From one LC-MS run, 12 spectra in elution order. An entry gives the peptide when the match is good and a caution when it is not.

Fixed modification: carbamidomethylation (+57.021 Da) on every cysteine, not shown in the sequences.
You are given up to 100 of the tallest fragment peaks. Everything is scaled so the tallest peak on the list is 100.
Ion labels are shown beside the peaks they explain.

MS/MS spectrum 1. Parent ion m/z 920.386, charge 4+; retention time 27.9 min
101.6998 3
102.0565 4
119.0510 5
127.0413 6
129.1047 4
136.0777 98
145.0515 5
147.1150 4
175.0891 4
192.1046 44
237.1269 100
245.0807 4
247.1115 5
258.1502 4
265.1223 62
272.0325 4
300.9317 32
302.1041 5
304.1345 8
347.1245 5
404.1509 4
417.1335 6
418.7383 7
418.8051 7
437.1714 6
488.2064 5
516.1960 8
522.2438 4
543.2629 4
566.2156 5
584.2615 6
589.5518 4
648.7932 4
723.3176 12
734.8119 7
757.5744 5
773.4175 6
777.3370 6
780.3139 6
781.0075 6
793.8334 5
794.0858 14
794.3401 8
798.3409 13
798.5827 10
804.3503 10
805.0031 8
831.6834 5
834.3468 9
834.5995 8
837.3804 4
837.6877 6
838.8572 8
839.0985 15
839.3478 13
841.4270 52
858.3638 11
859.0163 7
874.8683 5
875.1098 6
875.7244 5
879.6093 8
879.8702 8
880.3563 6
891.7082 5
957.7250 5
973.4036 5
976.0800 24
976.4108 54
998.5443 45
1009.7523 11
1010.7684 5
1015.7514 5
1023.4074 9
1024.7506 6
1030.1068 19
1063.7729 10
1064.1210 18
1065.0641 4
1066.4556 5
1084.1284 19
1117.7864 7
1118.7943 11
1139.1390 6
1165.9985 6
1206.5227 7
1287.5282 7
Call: no peptide assigned

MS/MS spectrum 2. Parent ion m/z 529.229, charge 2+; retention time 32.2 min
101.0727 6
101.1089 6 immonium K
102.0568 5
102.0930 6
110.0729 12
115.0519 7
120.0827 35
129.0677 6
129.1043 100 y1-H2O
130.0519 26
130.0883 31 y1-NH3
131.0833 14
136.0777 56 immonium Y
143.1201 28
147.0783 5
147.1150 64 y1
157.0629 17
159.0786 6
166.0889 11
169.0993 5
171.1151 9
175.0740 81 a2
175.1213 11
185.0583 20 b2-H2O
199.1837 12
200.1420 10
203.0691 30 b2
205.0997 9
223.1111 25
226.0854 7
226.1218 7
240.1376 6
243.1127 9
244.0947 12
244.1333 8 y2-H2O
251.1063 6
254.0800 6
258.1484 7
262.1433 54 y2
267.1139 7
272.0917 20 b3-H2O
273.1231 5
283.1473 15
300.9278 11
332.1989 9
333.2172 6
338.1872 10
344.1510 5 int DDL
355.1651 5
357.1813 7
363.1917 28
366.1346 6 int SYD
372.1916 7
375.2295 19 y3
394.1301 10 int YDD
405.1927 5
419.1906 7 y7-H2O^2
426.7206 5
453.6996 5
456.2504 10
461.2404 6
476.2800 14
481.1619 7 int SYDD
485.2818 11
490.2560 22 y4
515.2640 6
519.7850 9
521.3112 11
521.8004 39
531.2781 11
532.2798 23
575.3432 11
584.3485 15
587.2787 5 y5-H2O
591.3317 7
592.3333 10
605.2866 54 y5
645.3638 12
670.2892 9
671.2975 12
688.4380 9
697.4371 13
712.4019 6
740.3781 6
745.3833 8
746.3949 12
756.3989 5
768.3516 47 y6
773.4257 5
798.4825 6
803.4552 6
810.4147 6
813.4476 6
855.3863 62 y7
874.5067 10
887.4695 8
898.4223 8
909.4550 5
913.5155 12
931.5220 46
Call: DSSYDDLDK
ID confidence: 99%
Molecular formula: C43H64N10O21
Calculated monoisotopic mass: 1056.4247 Da
Explained intensity: 46%

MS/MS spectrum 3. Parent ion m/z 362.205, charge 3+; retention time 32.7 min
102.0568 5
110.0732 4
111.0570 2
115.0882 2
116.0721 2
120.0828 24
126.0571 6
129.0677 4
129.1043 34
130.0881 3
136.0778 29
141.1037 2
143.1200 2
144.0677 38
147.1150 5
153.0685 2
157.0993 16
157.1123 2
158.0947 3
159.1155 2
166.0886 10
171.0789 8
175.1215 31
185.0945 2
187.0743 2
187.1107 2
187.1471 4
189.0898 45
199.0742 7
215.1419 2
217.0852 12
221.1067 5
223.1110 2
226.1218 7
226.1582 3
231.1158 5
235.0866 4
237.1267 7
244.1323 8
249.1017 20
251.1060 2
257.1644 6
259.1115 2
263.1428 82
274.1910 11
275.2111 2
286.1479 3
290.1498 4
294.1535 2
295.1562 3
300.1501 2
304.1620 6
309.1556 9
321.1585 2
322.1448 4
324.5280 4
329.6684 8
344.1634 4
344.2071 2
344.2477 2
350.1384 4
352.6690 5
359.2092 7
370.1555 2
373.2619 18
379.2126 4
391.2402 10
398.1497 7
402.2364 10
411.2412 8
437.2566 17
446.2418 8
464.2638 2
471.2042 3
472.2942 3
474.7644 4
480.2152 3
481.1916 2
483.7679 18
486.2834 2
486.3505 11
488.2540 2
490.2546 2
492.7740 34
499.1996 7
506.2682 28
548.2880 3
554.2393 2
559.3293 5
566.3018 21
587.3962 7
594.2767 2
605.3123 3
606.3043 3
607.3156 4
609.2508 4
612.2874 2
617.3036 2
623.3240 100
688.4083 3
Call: no reliable match

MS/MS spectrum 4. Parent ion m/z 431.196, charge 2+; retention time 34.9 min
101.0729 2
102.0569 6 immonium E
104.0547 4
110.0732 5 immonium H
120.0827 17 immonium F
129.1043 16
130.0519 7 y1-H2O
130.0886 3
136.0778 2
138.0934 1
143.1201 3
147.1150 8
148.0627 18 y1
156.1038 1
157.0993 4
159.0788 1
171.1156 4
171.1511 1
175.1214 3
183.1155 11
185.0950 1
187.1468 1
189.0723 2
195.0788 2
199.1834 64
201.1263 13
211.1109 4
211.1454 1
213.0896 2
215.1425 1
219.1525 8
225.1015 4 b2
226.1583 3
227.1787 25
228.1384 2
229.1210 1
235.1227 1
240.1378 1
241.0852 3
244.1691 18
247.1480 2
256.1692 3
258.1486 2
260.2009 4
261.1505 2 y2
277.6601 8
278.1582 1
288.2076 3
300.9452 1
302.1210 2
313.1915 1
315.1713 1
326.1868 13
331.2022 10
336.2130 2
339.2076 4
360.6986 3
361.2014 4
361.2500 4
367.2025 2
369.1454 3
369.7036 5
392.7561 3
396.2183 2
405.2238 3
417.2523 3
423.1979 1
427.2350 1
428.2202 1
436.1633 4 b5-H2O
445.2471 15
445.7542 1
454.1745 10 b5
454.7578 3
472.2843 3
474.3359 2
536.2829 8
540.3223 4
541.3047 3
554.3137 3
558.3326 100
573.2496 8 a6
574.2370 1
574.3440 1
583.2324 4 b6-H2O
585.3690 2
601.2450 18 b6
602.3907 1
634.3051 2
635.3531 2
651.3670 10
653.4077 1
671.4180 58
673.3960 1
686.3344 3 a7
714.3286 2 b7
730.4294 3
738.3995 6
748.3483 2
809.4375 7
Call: HSGGDFIE
ID confidence: 50%
Probably co-isolated: EVGVVASPHELR [z=3] - y1 175.1214, b2 229.1210, y2 288.2076, y3 417.2523, y4 554.3137, y5 651.3670, y6 738.3995, y7 809.4375

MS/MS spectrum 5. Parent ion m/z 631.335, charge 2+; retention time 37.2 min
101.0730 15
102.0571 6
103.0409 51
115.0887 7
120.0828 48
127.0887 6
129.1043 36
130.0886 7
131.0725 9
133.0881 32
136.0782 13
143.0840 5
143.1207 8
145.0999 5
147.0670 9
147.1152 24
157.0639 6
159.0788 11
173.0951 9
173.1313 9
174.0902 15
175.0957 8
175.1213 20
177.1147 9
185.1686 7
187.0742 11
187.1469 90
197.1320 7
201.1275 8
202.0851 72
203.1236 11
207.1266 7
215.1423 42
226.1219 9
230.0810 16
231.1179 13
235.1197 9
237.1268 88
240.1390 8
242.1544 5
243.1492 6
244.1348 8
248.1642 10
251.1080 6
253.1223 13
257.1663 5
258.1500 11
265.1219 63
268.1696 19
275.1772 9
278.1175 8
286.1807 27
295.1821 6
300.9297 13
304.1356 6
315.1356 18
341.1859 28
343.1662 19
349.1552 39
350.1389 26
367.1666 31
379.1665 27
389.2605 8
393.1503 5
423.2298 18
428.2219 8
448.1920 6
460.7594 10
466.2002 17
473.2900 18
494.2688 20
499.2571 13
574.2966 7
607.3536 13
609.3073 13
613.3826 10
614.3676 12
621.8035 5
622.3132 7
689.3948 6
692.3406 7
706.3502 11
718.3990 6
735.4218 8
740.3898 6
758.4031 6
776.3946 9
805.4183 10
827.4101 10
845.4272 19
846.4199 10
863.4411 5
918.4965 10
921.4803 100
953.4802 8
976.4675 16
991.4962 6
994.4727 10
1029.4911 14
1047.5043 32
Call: unknown

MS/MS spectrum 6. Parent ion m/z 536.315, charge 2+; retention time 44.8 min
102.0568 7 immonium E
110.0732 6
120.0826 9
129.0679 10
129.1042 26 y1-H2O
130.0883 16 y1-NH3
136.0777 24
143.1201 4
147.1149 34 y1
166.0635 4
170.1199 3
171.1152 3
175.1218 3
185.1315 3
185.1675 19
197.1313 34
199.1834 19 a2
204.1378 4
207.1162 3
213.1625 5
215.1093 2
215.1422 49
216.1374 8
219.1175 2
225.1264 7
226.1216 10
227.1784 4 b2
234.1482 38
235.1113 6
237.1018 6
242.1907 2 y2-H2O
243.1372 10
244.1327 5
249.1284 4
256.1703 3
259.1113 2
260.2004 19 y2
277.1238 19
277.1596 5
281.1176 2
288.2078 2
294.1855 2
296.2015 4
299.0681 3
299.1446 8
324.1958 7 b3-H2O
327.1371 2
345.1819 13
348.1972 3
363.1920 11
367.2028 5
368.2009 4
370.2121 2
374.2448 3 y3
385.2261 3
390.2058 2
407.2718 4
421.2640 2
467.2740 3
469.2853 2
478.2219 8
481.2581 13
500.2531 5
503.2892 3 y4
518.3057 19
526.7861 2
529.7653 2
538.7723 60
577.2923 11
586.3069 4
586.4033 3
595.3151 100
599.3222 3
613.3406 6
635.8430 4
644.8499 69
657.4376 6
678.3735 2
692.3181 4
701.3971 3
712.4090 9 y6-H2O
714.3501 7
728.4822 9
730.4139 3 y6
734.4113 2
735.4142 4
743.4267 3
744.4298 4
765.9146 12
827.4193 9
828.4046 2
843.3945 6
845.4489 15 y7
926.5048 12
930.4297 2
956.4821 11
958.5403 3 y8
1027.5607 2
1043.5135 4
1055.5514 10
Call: LIDNIENLK
ID confidence: 90%
Molecular formula: C47H82N12O16
Calculated monoisotopic mass: 1070.5972 Da
Explained intensity: 17%

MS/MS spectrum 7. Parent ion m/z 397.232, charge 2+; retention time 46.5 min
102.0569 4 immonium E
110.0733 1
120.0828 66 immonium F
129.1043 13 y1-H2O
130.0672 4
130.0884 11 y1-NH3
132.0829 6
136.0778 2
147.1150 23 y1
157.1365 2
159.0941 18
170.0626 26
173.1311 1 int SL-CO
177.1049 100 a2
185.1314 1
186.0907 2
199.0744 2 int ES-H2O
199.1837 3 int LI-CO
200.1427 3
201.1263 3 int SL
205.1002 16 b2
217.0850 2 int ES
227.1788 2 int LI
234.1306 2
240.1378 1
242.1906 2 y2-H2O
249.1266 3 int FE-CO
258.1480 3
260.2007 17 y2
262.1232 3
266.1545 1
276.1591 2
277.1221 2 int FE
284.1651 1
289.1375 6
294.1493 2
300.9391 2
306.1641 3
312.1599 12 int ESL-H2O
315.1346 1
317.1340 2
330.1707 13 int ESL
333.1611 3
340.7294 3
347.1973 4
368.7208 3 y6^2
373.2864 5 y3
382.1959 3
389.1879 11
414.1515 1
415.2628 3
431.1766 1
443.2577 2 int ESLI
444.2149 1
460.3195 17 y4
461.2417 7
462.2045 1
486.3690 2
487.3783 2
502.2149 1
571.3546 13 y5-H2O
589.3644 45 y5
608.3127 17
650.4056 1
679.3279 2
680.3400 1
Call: GFESLIK
ID confidence: 95%
Molecular formula: C37H60N8O11
Calculated monoisotopic mass: 792.4382 Da
Explained intensity: 71%

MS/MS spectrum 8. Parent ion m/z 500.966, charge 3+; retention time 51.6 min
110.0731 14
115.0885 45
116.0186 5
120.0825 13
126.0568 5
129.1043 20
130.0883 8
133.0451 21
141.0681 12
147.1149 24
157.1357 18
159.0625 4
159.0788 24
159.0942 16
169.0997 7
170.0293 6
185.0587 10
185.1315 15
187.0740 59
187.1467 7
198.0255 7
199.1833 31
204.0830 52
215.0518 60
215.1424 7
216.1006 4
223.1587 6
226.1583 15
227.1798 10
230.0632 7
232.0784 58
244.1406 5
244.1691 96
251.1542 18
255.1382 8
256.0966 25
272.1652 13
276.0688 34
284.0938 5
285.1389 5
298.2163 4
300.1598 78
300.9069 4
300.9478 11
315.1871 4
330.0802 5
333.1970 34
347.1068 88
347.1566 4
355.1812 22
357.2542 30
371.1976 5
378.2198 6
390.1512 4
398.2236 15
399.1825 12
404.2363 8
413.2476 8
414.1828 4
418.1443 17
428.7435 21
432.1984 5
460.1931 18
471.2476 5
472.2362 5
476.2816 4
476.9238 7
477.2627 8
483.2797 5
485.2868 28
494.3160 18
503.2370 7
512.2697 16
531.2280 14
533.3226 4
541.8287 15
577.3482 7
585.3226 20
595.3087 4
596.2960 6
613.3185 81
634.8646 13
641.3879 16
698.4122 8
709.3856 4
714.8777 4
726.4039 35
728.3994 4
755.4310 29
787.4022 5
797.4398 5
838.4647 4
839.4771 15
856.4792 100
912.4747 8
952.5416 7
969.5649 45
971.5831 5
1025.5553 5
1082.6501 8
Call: unknown

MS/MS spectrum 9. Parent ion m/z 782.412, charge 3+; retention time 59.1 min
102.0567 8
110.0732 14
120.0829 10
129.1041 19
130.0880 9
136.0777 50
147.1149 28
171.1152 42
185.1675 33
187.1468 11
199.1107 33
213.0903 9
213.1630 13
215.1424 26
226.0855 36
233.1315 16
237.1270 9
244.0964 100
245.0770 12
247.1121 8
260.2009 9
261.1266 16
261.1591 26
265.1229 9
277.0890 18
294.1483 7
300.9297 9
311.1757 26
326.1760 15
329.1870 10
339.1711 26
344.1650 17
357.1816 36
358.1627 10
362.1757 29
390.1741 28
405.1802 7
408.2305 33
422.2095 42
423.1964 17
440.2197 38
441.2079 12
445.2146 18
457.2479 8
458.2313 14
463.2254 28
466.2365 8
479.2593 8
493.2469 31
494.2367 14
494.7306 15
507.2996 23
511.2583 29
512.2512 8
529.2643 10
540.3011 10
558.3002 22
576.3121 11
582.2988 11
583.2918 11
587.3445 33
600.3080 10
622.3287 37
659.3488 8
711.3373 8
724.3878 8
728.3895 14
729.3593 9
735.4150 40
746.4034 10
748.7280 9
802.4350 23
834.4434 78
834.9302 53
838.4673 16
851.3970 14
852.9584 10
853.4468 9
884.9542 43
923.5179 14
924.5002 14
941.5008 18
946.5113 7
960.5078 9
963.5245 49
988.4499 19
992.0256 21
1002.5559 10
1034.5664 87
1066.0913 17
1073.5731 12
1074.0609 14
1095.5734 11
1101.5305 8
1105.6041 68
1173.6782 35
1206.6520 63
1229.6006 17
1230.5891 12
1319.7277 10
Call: unidentified

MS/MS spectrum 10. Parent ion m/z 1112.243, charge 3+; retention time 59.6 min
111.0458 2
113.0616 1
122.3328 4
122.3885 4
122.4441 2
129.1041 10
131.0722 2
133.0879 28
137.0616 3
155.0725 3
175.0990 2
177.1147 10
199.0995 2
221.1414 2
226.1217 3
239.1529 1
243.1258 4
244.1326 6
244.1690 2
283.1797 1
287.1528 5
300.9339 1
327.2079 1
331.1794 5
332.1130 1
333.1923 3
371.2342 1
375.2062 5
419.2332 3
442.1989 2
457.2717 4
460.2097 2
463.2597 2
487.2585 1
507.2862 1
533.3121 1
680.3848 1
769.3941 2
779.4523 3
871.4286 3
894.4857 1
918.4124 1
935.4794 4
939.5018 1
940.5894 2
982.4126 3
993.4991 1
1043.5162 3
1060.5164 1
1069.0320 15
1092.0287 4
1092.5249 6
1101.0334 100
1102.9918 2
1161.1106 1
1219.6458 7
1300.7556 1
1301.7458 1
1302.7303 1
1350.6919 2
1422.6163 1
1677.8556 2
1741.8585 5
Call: unidentified

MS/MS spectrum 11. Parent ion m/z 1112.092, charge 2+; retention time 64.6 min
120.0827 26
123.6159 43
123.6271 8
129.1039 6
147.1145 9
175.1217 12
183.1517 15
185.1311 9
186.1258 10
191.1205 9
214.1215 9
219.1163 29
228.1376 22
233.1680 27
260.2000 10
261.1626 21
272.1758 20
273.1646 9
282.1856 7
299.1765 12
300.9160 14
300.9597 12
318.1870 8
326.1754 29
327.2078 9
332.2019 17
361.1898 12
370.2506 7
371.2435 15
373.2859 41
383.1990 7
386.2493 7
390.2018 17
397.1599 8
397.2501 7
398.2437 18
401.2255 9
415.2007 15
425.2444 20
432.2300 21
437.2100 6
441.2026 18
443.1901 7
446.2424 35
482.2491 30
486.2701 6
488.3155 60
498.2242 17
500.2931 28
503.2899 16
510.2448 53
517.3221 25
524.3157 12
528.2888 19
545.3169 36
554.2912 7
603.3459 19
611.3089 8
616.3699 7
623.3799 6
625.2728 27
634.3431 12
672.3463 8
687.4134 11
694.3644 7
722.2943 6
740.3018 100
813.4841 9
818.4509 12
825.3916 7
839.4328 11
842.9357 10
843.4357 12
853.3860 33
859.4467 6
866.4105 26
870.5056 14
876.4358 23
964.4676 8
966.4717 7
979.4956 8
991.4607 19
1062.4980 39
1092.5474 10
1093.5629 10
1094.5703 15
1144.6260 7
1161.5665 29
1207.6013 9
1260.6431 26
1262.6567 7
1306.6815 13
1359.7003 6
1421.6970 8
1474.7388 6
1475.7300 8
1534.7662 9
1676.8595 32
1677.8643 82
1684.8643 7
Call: unidentified

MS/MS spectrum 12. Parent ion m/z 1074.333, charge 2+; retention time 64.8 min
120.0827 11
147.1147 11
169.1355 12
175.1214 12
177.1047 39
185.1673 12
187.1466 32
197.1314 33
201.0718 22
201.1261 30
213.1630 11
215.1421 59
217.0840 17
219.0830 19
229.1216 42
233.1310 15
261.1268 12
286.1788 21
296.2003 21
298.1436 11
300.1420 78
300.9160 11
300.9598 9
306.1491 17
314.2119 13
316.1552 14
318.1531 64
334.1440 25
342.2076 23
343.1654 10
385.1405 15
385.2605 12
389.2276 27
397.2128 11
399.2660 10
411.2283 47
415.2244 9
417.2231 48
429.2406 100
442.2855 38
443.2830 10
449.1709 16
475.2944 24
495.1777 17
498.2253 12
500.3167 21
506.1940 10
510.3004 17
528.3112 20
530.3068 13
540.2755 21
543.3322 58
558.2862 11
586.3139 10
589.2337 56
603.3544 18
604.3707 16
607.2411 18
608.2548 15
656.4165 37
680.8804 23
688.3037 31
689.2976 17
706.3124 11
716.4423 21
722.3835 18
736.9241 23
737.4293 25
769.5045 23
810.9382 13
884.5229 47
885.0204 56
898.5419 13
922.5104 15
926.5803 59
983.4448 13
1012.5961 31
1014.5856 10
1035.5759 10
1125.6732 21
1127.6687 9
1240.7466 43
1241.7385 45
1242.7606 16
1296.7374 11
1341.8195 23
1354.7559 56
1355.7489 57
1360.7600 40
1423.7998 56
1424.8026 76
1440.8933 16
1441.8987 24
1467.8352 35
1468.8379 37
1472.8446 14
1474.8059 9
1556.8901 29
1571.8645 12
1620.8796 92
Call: not identified

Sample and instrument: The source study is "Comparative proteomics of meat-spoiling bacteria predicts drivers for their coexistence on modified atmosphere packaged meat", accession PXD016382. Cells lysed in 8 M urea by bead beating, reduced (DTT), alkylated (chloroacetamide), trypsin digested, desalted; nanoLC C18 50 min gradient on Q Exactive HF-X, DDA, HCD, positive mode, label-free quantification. Sample details: material: bacterial cells; medium: meat simulation medium; time: exponential growth phase. The peptides come from proteins digested with trypsin. Setup: Q Exactive HF-X, HCD.